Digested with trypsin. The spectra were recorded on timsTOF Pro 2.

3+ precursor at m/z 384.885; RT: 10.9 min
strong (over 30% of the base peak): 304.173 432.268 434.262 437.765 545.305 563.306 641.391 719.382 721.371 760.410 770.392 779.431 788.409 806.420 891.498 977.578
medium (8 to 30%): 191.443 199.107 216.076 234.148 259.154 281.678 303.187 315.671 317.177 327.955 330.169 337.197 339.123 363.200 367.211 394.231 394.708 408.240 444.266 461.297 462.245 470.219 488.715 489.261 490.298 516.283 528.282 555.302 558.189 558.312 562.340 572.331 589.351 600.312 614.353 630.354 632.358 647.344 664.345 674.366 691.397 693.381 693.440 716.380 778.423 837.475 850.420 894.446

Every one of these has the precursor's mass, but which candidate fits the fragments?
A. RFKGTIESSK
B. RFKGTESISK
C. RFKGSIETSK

Answer: B (RFKGTESISK). The b and y ion matches total 6 for A, 9 for B and 5 for C.

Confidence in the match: near certain
Interpreted peaks: y2 = 234.148; b2 = 304.173; b7-H2O²⁺ = 394.708; b3 = 432.268; y4 = 434.262; y5 = 563.306; b5-H2O = 572.331; y6 = 664.345; b6 = 719.382; y7 = 721.371; a7 = 778.423; b7-H2O = 788.409; b7 = 806.420